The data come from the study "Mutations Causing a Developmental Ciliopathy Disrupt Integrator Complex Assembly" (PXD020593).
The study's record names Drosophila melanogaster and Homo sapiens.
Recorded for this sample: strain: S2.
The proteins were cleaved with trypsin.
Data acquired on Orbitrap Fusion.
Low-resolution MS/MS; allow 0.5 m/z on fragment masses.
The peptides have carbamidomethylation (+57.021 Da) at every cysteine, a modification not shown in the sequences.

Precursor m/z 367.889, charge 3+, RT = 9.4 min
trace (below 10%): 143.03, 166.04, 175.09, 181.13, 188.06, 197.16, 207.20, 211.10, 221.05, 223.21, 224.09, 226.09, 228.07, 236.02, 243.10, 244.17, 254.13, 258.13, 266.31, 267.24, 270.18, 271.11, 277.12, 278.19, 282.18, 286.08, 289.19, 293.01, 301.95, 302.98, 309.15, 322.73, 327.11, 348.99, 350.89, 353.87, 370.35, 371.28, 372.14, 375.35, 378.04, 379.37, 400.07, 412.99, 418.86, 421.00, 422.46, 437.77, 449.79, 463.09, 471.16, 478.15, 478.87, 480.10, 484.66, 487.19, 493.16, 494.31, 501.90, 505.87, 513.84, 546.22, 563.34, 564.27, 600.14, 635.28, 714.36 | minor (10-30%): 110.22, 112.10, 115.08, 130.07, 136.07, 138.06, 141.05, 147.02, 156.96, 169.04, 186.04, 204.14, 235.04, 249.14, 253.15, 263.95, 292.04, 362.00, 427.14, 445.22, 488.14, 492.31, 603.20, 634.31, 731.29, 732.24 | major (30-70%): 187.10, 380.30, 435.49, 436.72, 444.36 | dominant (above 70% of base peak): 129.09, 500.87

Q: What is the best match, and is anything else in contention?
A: {"VIGTLLGSVDK": 0.90, "TIRPAYRPK": 0.05}
Different peptides fit this precursor.

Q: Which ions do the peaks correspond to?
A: y1-18 = 129.09, y1 = 147.02, y5^2+ = 253.15, b3 = 270.18, b4 or b8^2+ = 371.28, y7 = 731.29, y7 isotope = 732.24

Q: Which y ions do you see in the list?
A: y1, y5 and y7.